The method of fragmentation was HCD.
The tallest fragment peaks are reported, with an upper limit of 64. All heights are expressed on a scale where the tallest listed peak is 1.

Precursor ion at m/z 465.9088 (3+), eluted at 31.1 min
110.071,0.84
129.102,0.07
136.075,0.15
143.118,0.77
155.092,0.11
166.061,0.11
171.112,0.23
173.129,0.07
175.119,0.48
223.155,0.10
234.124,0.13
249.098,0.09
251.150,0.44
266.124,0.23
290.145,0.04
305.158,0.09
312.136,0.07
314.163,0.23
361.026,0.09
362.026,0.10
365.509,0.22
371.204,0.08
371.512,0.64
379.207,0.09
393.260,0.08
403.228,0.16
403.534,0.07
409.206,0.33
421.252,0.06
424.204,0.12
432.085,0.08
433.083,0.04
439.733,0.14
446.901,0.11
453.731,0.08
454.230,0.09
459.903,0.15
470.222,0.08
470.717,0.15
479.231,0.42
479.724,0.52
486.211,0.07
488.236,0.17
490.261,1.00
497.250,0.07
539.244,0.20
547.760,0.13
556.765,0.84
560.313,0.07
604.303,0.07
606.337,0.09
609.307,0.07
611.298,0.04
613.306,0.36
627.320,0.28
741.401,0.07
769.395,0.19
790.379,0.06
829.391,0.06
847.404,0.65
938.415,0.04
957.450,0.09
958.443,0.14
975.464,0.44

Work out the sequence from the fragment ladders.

The precursor appears at m/z 465.9088 with charge 3+; its neutral mass is 1394.705 Da.

y ions: C-terminus first, starting mass water plus a proton (19.018):
y1 175.119: +156.101 = R
y2 290.145: +115.026 = D
y3 403.228: +113.083 = L/I
y4 490.261: +87.033 = S
y5 627.320: +137.059 = H
y6 790.379: +163.059 = Y
y7 847.404: +57.025 = G
y8 975.464: +128.060 = Q
Step from the last y ion to MH+: 420.25 = a gap (residues unknown)

b series from the N-terminal end, starting value H+ (1.007):
b2 171.112: +170.105 = a gap that may be A + V, or G + L/I (this step gives no order)
b4 421.252: +250.140 = a gap that may be H + L/I (this step gives no order)
b6 606.337: +185.085 = a gap that may be A + N, or G + Q (this step gives no order)
b7 769.395: +163.058 = Y

These steps get as far as [170.105 Da][250.140 Da]QGYHSLDR, leaving the gaps open. I and L are not distinguished.

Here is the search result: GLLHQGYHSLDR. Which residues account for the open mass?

170.105 Da is GL, whose residues add up to 170.106.
250.140 Da is LH, whose residues add up to 250.143.
Whole peptide: calculated 1394.705 Da, measured 1394.705.

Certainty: 0.99
Peak assignments: y1 = 175.119 | y2 = 290.145 | y3 = 403.228 | y4 = 490.261 | y5 = 627.320 | y5++ = 314.163 | y6 = 790.379 | y7 = 847.404 | y7++ = 424.204 | y8 = 975.464 | y8++ = 488.236 | y9++ = 556.765 | y9+++ = 371.512 | y10++ = 613.306 | y10+++ = 409.206 | y11+++ = 446.901 | b2 = 171.112 | b4 = 421.252 | b6 = 606.337 | b7 = 769.395 | b8++ = 453.731 | b9++ = 497.250 | b11++ = 611.298 | y5-H2O = 609.307 | y5-H2O++ = 305.158 | y7-H2O = 829.391 | y8-H2O = 957.450 | y8-NH3 = 958.443 | y8-H2O++ = 479.231 | y8-NH3++ = 479.724 | y9-H2O++ = 547.760 | y10-H2O++ = 604.303 | a2 = 143.118 | a4 = 393.260 | a7 = 741.401 | prec-H2O+++ = 459.903 | int(LH-CO) = 223.155 | int(LH) = 251.150 | int(HQ) = 266.124 | int(LHQ) = 379.207 | int(HQGY) = 486.211 | H immonium = 110.071 | Y immonium = 136.075 | b8++ isotope = 454.230